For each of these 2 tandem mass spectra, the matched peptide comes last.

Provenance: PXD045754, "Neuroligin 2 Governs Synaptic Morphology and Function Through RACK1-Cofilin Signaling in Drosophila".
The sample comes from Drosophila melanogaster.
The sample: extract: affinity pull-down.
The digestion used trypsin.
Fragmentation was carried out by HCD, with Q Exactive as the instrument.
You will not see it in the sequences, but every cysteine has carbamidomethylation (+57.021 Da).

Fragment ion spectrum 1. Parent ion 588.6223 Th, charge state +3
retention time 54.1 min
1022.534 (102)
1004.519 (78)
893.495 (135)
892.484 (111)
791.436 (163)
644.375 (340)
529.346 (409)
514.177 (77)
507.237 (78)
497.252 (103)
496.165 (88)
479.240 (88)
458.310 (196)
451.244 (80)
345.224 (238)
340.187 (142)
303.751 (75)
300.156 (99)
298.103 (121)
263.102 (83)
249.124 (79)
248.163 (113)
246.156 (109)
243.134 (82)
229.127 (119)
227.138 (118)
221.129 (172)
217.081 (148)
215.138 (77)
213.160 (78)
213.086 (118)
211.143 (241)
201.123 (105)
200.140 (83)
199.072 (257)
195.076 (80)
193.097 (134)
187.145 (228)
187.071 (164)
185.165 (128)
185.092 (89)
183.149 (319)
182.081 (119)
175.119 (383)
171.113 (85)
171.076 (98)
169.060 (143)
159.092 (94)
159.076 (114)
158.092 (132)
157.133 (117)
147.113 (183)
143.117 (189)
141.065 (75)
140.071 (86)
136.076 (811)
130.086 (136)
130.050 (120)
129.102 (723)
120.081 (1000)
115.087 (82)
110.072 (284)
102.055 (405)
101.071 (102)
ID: EGESEPLETFDAIVAR via the M+1 peak
Confidence: 99%
Alternatives: nothing close
Modifications: none
Bond coverage: 9 of 15
Fragment ions:
1022.534 (102) (?)
1004.519 (78) (y9-NH3)
893.495 (135) (y8 13C)
892.484 (111) (y8)
791.436 (163) (y7)
644.375 (340) (y6)
529.346 (409) (y5)
514.177 (77) (b5-H2O)
507.237 (78) (?)
497.252 (103) (?)
496.165 (88) (?)
479.240 (88) (?)
458.310 (196) (y4)
451.244 (80) (?)
345.224 (238) (y3)
340.187 (142) (int. EPL)
303.751 (75) (?)
300.156 (99) (int. DAI)
298.103 (121) (b3-H2O)
263.102 (83) (?)
249.124 (79) (?)
248.163 (113) (?)
246.156 (109) (y2)
243.134 (82) (?)
229.127 (119) (y2-NH3)
227.138 (118) (?)
221.129 (172) (?)
217.081 (148) (?)
215.138 (77) (?)
213.160 (78) (?)
213.086 (118) (?)
211.143 (241) (?)
201.123 (105) (?)
200.140 (83) (?)
199.072 (257) (?)
195.076 (80) (?)
193.097 (134) (?)
187.145 (228) (?)
187.071 (164) (b2)
185.165 (128) (?)
185.092 (89) (?)
183.149 (319) (?)
182.081 (119) (?)
175.119 (383) (y1)
171.113 (85) (?)
171.076 (98) (?)
169.060 (143) (b2-H2O)
159.092 (94) (?)
159.076 (114) (a2)
158.092 (132) (y1-NH3)
157.133 (117) (?)
147.113 (183) (?)
143.117 (189) (?)
141.065 (75) (?)
140.071 (86) (?)
136.076 (811) (?)
130.086 (136) (?)
130.050 (120) (?)
129.102 (723) (?)
120.081 (1000) (imm. F)
115.087 (82) (?)
110.072 (284) (?)
102.055 (405) (a1)
101.071 (102) (?)

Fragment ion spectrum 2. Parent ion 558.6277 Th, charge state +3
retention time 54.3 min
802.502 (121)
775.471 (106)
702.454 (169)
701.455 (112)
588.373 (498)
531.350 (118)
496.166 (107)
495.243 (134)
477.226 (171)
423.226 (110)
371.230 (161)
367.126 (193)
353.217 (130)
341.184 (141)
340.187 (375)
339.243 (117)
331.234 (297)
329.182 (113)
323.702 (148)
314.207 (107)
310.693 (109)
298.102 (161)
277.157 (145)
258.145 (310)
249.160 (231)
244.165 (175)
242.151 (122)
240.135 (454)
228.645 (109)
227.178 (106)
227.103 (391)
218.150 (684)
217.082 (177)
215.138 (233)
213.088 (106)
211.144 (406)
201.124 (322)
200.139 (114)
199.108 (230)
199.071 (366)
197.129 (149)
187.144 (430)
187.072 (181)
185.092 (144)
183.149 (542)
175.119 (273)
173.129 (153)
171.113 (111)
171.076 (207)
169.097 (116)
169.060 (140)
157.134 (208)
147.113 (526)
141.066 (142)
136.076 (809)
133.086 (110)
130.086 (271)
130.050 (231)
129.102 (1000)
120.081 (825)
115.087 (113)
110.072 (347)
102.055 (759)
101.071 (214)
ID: EGESEPLETLGSIIAK via the M+1 peak
Confidence: 99%
Alternatives: nothing close
Modifications: none
Bond coverage: 8 of 15
Protein: Bent, isoform F (bt, D1YSG0)
Taxon: Drosophila melanogaster
Fragment ions:
802.502 (121) (y8)
775.471 (106) (?)
702.454 (169) (y7 13C)
701.455 (112) (y7)
588.373 (498) (y6)
531.350 (118) (y5)
496.166 (107) (?)
495.243 (134) (?)
477.226 (171) (?)
423.226 (110) (?)
371.230 (161) (int. LGSI)
367.126 (193) (?)
353.217 (130) (?)
341.184 (141) (?)
340.187 (375) (int. EPL)
339.243 (117) (?)
331.234 (297) (y3)
329.182 (113) (?)
323.702 (148) (?)
314.207 (107) (y3-NH3)
310.693 (109) (?)
298.102 (161) (b3-H2O)
277.157 (145) (?)
258.145 (310) (int. LGS)
249.160 (231) (?)
244.165 (175) (?)
242.151 (122) (?)
240.135 (454) (int. LGS-H2O)
228.645 (109) (?)
227.178 (106) (?)
227.103 (391) (?)
218.150 (684) (y2)
217.082 (177) (?)
215.138 (233) (?)
213.088 (106) (?)
211.144 (406) (?)
201.124 (322) (y2-NH3)
200.139 (114) (y2-H2O)
199.108 (230) (?)
199.071 (366) (?)
197.129 (149) (?)
187.144 (430) (?)
187.072 (181) (b2)
185.092 (144) (?)
183.149 (542) (?)
175.119 (273) (?)
173.129 (153) (?)
171.113 (111) (?)
171.076 (207) (?)
169.097 (116) (?)
169.060 (140) (b2-H2O)
157.134 (208) (?)
147.113 (526) (y1)
141.066 (142) (?)
136.076 (809) (?)
133.086 (110) (?)
130.086 (271) (y1-NH3)
130.050 (231) (?)
129.102 (1000) (y1-H2O)
120.081 (825) (?)
115.087 (113) (?)
110.072 (347) (?)
102.055 (759) (a1)
101.071 (214) (?)